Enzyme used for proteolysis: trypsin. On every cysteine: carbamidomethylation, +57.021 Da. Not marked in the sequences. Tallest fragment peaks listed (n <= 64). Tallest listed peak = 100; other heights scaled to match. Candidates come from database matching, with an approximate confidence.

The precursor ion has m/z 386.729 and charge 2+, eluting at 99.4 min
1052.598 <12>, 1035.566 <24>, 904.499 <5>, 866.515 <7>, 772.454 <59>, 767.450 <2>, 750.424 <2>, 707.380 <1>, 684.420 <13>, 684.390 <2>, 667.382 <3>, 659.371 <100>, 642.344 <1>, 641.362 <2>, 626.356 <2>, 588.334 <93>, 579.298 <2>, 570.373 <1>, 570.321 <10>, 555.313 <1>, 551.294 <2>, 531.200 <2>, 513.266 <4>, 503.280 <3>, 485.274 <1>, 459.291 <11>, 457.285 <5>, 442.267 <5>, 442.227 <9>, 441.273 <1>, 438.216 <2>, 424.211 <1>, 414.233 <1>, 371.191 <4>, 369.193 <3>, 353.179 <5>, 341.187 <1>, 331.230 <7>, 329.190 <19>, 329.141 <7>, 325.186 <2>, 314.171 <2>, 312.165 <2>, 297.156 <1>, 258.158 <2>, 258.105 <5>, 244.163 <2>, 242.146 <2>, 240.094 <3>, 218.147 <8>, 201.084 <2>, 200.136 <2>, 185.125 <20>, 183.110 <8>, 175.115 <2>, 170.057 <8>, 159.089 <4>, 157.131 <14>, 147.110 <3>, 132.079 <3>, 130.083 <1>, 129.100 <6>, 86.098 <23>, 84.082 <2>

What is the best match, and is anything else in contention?
- LAEQLAK (prob. 0.99)

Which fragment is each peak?
84.08 is K-NH3 immonium, 86.10 is L/I immonium, 129.10 is y1-H2O, 147.11 is y1, 157.13 is a2, 185.13 is b2, 201.08 is internal AE, 218.15 is y2, 258.11 is internal EQ, 314.17 is b3, 331.23 is y3, 353.18 is internal EQL-H2O, 371.19 is internal EQL, 414.23 is a4, 424.21 is b4-H2O, 442.23 is b4, 442.27 is y4-NH3, 459.29 is y4, 555.31 is b5, 570.32 is y5-H2O, 588.33 is y5, 626.36 is b6, 641.36 is y6-H2O, 642.34 is y6-NH3, 659.37 is y6, 772.45 is parent

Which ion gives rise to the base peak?
That peak, m/z 659.371, is y6: the last 6 residues (AEQLAK), charge 1+.